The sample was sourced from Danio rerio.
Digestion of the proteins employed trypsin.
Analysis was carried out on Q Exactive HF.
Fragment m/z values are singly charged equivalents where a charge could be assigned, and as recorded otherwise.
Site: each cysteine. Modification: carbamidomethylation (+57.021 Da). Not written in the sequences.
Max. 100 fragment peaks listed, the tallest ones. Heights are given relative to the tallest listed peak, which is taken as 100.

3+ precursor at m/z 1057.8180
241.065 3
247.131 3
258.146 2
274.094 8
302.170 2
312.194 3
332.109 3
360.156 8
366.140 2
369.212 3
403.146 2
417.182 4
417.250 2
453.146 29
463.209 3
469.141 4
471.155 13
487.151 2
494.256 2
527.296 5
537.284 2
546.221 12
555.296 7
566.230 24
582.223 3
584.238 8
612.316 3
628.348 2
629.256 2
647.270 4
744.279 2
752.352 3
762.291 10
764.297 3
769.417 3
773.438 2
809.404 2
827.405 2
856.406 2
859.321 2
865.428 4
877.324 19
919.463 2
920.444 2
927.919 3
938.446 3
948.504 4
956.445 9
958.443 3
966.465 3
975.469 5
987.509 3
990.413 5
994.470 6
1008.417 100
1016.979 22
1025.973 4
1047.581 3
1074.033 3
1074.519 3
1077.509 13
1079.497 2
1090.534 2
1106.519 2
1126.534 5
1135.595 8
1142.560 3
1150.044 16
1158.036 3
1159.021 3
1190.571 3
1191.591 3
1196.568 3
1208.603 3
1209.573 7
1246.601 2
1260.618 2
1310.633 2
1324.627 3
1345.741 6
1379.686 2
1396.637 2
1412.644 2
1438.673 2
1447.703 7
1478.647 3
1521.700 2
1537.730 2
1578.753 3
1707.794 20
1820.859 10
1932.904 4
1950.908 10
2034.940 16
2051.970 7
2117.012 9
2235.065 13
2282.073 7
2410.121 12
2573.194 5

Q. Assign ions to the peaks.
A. 247.131 -> y2, 258.146 -> internal GSI, 312.194 -> b3, 332.109 -> internal TDD, 360.156 -> internal PFD, 369.212 -> b4, 403.146 -> internal DGET, 463.209 -> y4, 527.296 -> a5, 537.284 -> b5-H2O, 546.221 -> internal PFDGE, 555.296 -> b5, 612.316 -> b6, 647.270 -> internal PFDGET, 764.297 -> y7, 809.404 -> b9-H2O, 827.405 -> b9, 938.446 -> b10-H2O, 956.445 -> b10, 966.465 -> b19-H2O²⁺, 975.469 -> b19²⁺, 990.413 -> y9-H2O, 1008.417 -> y9, 1016.979 -> b20-H2O²⁺, 1025.973 -> b20²⁺, 1310.633 -> b14, 1396.637 -> b27-H2O²⁺, 1447.703 -> b15, 1578.753 -> b16, 1707.794 -> b17, 1820.859 -> b18

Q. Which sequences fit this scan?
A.
1. TPIGWGGSAEPGSIHMELETIPFDGETDDL [0.99]

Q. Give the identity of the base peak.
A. m/z 1008.417 represents y9, namely the last 9 residues (PFDGETDDL), charge 1+.

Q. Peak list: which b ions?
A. b3, b4, b5, b6, b9, b10, b14, b15, b16, b17, b18, b19 and b20.

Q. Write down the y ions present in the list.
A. y2, y4, y7 and y9.